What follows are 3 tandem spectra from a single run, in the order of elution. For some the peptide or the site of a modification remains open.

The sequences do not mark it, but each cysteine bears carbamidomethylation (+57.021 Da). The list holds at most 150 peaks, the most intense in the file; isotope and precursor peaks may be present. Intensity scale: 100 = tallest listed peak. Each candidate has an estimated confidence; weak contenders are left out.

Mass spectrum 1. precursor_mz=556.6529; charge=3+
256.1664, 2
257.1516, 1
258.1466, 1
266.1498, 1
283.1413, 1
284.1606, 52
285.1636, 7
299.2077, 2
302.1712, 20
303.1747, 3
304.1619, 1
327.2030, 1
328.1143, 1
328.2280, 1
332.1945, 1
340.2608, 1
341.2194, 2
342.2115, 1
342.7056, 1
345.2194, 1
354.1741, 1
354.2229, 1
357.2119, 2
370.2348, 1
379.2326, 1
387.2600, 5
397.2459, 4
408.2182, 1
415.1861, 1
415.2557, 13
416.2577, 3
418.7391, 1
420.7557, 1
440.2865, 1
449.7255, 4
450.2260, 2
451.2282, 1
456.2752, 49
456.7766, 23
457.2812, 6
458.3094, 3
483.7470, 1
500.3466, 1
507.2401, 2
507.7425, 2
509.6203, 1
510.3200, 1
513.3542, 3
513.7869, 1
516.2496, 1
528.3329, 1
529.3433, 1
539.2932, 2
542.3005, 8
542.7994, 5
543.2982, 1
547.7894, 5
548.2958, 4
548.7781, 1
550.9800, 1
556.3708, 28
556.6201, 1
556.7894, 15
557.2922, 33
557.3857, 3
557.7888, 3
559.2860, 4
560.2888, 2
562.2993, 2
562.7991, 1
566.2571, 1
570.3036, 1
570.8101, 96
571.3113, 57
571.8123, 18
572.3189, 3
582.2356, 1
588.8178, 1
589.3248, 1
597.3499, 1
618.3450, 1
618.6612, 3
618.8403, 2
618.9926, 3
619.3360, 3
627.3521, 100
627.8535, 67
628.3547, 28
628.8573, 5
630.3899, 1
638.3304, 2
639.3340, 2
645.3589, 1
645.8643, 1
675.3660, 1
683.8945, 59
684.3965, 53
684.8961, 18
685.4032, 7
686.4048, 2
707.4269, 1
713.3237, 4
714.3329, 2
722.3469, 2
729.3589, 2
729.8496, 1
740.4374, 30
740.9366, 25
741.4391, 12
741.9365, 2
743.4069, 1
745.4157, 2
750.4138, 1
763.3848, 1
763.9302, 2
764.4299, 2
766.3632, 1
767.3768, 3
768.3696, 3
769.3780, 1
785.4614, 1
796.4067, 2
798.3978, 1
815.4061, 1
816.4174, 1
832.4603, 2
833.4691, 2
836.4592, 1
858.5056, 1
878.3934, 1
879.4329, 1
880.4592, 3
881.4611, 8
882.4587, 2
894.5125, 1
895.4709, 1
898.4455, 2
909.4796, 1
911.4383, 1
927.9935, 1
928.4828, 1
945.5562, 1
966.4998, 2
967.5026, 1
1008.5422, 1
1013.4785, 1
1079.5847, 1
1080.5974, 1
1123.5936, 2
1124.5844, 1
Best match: STLLIGGDARPELVAR (confidence 0.99)
Monoisotopic mass: 1666.9366 Da
Stretches of unproven order: S1-T2, P11-E12, L13-R16
What each peak is:
b3-H2O	284.1606
b3-H2O M+1	285.1636
b3	302.1712
b3 M+1	303.1747
int LLI	340.2608
int LIGG	341.2194
y6 2+	342.7056
a4	387.2600
b4-H2O	397.2459
b4	415.2557
b4 M+1	416.2577
y7 2+	420.7557
y8 2+	456.2752
y8 2+ M+1	456.7766
y8 2+ M+2	457.2812
y4	458.3094
y9 2+	513.7869
y10 2+	542.3005
y10 2+ M+1	542.7994
y10 2+ M+2	543.2982
parent-NH3 3+	550.9800
y11-NH3 2+	562.2993
y11-NH3 2+ M+1	562.7991
y11 2+	570.8101
y11 2+ M+1	571.3113
y11 2+ M+2	571.8123
y11 2+ M+3	572.3189
y12-H2O 2+	618.3450
y12-NH3 2+	618.8403
y12-NH3 2+ M+1	619.3360
y12 2+	627.3521
y12 2+ M+1	627.8535
y12 2+ M+2	628.3547
y12 2+ M+3	628.8573
y13 2+	683.8945
y13 2+ M+1	684.3965
y13 2+ M+2	684.8961
y13 2+ M+3	685.4032
y14 2+	740.4374
y14 2+ M+1	740.9366
y14 2+ M+2	741.4391
y14 2+ M+3	741.9365
y8-NH3	894.5125
y11-NH3	1123.5936

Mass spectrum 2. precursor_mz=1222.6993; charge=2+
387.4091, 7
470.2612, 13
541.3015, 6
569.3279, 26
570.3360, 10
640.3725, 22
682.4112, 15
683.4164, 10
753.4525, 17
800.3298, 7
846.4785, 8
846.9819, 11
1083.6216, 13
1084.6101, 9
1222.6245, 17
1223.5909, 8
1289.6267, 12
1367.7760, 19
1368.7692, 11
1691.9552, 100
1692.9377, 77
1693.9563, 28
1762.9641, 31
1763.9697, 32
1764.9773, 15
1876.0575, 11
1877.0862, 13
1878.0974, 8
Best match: GLDLAVIAPGAVGLNPSLAVLAEGAR (confidence 0.60)
What each peak is:
b5	470.2612
b6	569.3279
b6 M+1	570.3360
b7	682.4112
b7 M+1	683.4164
b8	753.4525
y18 2+	846.4785
y18 2+ M+1	846.9819
y11	1083.6216
y14	1367.7760
y14 M+1	1368.7692
y18	1691.9552
y19	1762.9641
y19 M+1	1763.9697
y19 M+2	1764.9773
y20	1876.0575

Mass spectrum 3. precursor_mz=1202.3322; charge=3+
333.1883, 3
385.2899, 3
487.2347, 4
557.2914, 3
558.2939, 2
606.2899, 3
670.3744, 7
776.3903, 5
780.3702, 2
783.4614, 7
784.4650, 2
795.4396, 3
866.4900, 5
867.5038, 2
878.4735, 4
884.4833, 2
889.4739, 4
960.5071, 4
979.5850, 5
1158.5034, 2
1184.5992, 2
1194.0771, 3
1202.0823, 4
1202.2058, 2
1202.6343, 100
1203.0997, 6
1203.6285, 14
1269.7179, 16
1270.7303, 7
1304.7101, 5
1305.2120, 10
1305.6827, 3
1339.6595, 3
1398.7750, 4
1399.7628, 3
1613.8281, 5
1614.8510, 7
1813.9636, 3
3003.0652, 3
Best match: ASGELVLITLPTGAQQVLTVSQEPVIALGLSADGTR (confidence 0.90)
Monoisotopic mass: 3603.9723 Da
Stretches of unproven order: A1-V6, T9-L10, P11-L18, T19-V20, S21-Q22, P24-I26, G29-L30, S31-D33, G34-R36
What each peak is:
y3	333.1883
b6	557.2914
b6 M+1	558.2939
y6	606.2899
b7	670.3744
y8	776.3903
b8	783.4614
b8 M+1	784.4650
b9-H2O	866.4900
y9	889.4739
y10	960.5071
b10-H2O	979.5850
y13	1269.7179
y13 M+1	1270.7303
y26 2+	1304.7101
y26 2+ M+1	1305.2120
y14	1398.7750
y16	1613.8281
y18	1813.9636

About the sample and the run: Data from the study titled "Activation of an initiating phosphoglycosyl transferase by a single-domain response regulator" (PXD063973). The sample material stems from Myxococcus xanthus DK 1622. Recorded for this sample: strain: DK1622 background; material: cells. Digestion enzyme: trypsin. Fragmentation: HCD; instrument: Orbitrap Exploris 480.